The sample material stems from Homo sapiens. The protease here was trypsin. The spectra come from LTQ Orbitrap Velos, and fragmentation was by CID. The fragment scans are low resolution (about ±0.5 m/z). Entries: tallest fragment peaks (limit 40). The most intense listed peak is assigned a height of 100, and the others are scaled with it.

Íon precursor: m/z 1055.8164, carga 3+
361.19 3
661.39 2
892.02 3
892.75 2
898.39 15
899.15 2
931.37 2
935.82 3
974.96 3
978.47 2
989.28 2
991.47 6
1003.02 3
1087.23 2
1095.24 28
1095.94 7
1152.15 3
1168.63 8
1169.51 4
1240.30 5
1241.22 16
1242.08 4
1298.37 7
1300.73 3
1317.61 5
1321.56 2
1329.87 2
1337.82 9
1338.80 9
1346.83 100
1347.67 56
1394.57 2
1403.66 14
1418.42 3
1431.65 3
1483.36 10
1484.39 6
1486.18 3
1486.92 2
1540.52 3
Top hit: TVC[+57.0215]LPDGSFPSGSEC[+57.0215]HISGWGVTETGKGSR
Estimated probability: 0.90
Next best: nothing close
Mods: carbamidomethylation on C3 and carbamidomethylation on C15
Calculated monoisotopic mass: 3164.4291 Da
Error: -0.6 ppm
Matched intensity: 54%
From protein: Factor VII-activating protease (HABP2, Q14520)
Residues whose order the peaks leave open: T1-V2, D6-S8, P10-S11, G12-I17, S18-W20, G21-R30
Annotation:
361.19	b3
661.39	y13++
898.39	y26+++
935.82	y27+++
989.28	y28+++
991.47	y10
1003.02	y19++
1095.24	y21++
1168.63	y22++
1298.37	y25++
1321.56	y13
1337.82	y26-H2O++
1346.83	y26++
1483.36	y28++